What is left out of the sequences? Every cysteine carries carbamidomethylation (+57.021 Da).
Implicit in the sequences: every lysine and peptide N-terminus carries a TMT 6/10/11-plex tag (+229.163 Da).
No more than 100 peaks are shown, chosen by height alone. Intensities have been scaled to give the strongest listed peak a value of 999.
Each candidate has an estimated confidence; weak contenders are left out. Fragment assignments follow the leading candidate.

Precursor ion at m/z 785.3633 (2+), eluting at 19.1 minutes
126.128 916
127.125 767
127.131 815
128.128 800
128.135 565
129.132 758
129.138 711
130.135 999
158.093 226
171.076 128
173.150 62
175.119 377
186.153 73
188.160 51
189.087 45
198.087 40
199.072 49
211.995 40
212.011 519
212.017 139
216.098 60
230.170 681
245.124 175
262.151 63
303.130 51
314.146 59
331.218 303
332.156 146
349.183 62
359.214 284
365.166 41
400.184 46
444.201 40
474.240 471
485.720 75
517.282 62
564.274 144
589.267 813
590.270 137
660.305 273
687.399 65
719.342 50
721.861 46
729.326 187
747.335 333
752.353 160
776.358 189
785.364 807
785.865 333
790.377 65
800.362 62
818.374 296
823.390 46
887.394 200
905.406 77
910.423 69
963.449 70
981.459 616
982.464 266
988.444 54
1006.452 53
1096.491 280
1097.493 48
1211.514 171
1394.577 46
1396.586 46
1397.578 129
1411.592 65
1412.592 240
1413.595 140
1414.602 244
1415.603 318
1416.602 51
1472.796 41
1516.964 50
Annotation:
| m/z | ion |
|---|---|
| 130.14 | reporter |
| 126.13 | reporter |
| 127.13 | reporter |
| 589.27 | b3 |
| 785.36 | parent 2+ |
| 128.13 | reporter |
| 127.13 | reporter |
| 129.13 | reporter |
| 129.14 | reporter |
| 230.17 | cleaved tag |
| 981.46 | y10 |
| 128.14 | reporter |
| 474.24 | b2 |
| 175.12 | y1 |
| 747.34 | b5 |
| 785.87 | parent 2+ 13C |
| 331.22 | a1 |
| 818.37 | b6 |
| 359.21 | b1 |
| 1096.49 | y11 |
| 660.31 | b4 |
| 982.46 | y10 13C |
| 158.09 | y1-NH3 |
| 887.39 | b7-H2O |
| 776.36 | parent-H2O 2+ |
| 729.33 | b5-H2O |
| 245.12 | y2-NH3 |
| 1211.51 | y12 |
| 752.35 | y7 |
| 332.16 | y3-NH3 |
| 564.27 | y5 |
| 590.27 | b3 13C |
| 171.08 | internal ST-H2O |
| 905.41 | b7 |
| 963.45 | y10-H2O |
| 910.42 | y9 |
| 790.38 | a6 |
| 262.15 | y2 |
| 349.18 | y3 |
| 800.36 | b6-H2O |
| 216.10 | internal SQ |
| 988.44 | b8-H2O |
| 1006.45 | b8 |
| 303.13 | internal SQS |
| 719.34 | a5 |
| 1097.49 | y11 13C |
| 823.39 | y8 |
| 189.09 | internal ST |
| 198.09 | internal SQ-H2O |
Top candidate: EDDASASTSQSSR
Conf.: 99%
Could also be: none
PTMs: only the fixed ones | Chemical formula: C57[13C]4H101N18[15N]O29 | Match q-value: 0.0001 | Protein match: Eukaryotic translation initiation factor 4B (Eif4b, Q8BGD9) | Observed mass: 1568.712 Da

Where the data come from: The biological source of the sample is Mus musculus. The sample: material: liver. Digestion enzyme: trypsin. Recorded on Q Exactive HF.